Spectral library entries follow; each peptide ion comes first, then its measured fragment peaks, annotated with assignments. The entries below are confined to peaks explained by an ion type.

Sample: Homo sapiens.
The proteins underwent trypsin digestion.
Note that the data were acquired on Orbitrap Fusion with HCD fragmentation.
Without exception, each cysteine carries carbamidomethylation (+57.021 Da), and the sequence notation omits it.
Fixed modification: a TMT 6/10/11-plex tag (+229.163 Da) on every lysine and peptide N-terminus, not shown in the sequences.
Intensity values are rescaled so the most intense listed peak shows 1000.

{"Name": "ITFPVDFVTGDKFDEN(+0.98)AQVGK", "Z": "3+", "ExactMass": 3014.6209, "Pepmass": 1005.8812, "data": [[230.17,697,"cleaved tag"],[312.16,69,"PVD internal"],[315.26,240,"a1"],[343.25,494,"b1"],[376.28,132,"y1"],[426.29,65,"b2-18"],[433.30,357,"y2"],[444.30,466,"b2"],[532.37,156,"y3"],[563.38,163,"a3"],[573.36,101,"b3-18"],[591.37,599,"b3"],[660.42,126,"y4"],[731.46,1000,"y5"],[787.49,78,"b5"],[797.95,535,"y10^2"],[846.49,213,"y6"],[883.97,151,"y12^2"],[890.01,69,"b12^2"],[902.52,493,"b6"],[934.49,185,"y13^2"],[975.53,356,"y7"],[984.03,83,"y14^2"],[999.88,144,"parent-18^3"],[1021.05,338,"b14^2"],[1049.59,168,"b7"],[1057.56,412,"y15^2"],[1085.57,107,"b15^2"],[1090.56,103,"y8"],[1115.08,142,"y16^2"],[1143.09,601,"b16^2"],[1148.66,97,"b8"],[1164.61,73,"y17^2"],[1213.14,513,"y18^2"],[1237.63,135,"y9"],[1242.64,92,"b18^2"],[1249.69,58,"b9"],[1286.66,177,"y19^2"],[1328.69,64,"y20-17^2"],[1337.20,339,"y20^2"],[1421.75,408,"b11"],[1867.97,63,"y13"]]}
ID confidence: high, 99%

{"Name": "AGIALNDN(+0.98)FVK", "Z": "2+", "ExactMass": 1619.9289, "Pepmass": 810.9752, "data": [[120.08,170,"imm. F"],[230.17,1000,"cleaved tag"],[301.21,240,"b1"],[358.23,165,"b2"],[376.28,854,"y1"],[443.32,222,"a3"],[471.31,442,"b3"],[475.34,205,"y2"],[542.35,330,"b4"],[622.41,662,"y3"],[655.44,168,"b5"],[737.44,298,"y4"],[769.48,105,"b6"],[801.96,140,"parent-18^2"],[802.46,306,"parent-17^2"],[884.50,350,"b7"],[966.51,214,"y6"],[999.53,541,"b8"],[1079.59,181,"y7"],[1146.60,151,"b9"],[1150.63,307,"y8"],[1245.67,167,"b10"],[1320.74,192,"y10"]]}
ID confidence: high, 99%